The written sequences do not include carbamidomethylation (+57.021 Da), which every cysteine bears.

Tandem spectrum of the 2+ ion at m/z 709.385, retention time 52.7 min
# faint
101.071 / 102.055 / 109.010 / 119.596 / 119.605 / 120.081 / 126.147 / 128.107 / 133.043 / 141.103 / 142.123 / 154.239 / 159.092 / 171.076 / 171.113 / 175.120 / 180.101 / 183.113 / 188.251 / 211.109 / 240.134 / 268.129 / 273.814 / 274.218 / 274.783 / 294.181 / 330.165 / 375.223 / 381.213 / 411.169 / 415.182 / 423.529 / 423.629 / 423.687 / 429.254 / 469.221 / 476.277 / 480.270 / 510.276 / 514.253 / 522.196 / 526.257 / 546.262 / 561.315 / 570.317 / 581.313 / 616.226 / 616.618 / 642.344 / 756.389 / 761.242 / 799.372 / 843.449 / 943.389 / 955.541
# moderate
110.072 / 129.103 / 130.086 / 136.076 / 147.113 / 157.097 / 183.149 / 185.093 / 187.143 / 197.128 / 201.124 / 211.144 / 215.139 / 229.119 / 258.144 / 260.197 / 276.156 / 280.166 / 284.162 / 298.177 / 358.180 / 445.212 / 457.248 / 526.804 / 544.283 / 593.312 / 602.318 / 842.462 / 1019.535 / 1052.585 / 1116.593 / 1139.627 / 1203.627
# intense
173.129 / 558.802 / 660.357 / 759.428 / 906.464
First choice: ITSPLM[Oxidation]VPSTVEK
P(correct): 99%
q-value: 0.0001 | Species: Drosophila melanogaster | Neutral mass: 1416.755 Da
Peak labels: 102.055 immonium E | 129.103 y(1)-H2O | 130.086 y(1)-NH3 | 147.113 y(1) | 157.097 int SP-CO | 173.129 int TV-CO | 183.113 int TV-H2O | 183.149 int PL-CO | 185.093 int SP | 187.143 a(2) | 197.128 b(2)-H2O | 201.124 int TV | 211.109 int VE-H2O | 211.144 int PL | 215.139 b(2) | 229.119 int VE | 258.144 y(2)-H2O | 276.156 y(2) | 280.166 int SPL-H2O | 284.162 b(3)-H2O | 298.177 int SPL | 330.165 int TVE | 358.180 int PLM[Oxidation] | 375.223 y(3) | 381.213 b(4)-H2O | 445.212 int SPLM[Oxidation] | 457.248 int PLM[Oxidation]V | 476.277 y(4) | 510.276 y(9)(2+) | 514.253 int PSTVE | 526.804 y(10)-CH4SO(2+) | 558.802 y(10)(2+) | 570.317 y(11)-CH4SO(2+) | 593.312 y(11)-H2O(2+) | 602.318 y(11)(2+) | 642.344 y(6)-H2O | 660.357 y(6) | 759.428 y(7) | 842.462 y(8)-CH4SO | 906.464 y(8) | 955.541 y(9)-CH4SO | 1019.535 y(9) | 1116.593 y(10) | 1139.627 y(11)-CH4SO | 1203.627 y(11)

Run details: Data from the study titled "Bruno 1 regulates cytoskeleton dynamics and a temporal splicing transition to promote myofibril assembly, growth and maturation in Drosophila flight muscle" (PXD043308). The sample derives from Drosophila melanogaster. Conditions of this sample: material: flight muscle. Proteolysis was carried out with trypsin. Which instrument and fragmentation? Q Exactive HF and HCD.